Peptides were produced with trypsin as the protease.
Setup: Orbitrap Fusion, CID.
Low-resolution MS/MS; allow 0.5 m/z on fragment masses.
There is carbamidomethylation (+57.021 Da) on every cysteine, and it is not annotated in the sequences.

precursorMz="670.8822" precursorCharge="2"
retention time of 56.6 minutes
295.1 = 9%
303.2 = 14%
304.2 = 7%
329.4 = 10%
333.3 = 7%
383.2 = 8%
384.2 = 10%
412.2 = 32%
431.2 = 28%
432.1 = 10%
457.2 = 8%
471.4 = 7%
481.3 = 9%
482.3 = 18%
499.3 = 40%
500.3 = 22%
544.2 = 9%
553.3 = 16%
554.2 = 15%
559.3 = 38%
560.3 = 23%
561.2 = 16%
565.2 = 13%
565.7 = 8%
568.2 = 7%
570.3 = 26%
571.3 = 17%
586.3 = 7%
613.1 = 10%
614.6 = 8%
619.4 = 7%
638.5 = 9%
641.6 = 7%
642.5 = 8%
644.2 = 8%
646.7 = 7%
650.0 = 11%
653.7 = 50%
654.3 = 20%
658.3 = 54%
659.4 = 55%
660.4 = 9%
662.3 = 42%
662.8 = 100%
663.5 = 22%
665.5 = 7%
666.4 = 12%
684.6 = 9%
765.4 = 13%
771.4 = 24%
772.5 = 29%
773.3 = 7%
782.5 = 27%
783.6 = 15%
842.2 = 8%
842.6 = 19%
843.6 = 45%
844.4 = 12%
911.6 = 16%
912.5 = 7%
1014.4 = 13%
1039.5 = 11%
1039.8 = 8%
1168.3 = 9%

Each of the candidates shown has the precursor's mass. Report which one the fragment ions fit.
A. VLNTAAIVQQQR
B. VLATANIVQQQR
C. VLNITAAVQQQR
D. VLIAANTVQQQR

A fits best.

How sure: confident
Labelled peaks: precursor-NH3++ = 662.8, y5+ = 658.3, precursor-H2O++ = 662.3, b5+ = 499.3, y4+ = 559.3, y3+ = 431.2, b8+ = 782.5, b6+ = 570.3, y6+ = 771.4, y7+ = 842.6, b5-NH3+ = 482.3, b6-NH3+ = 553.3, b8+ isotope = 783.6, y2+ = 303.2, b8-NH3+ = 765.4, y9+ = 1014.4, b7-NH3+ = 666.4, y3+ isotope = 432.1, b5-H2O+ = 481.3, y8++ = 457.2, a5+ = 471.4, b7-H2O+ = 665.5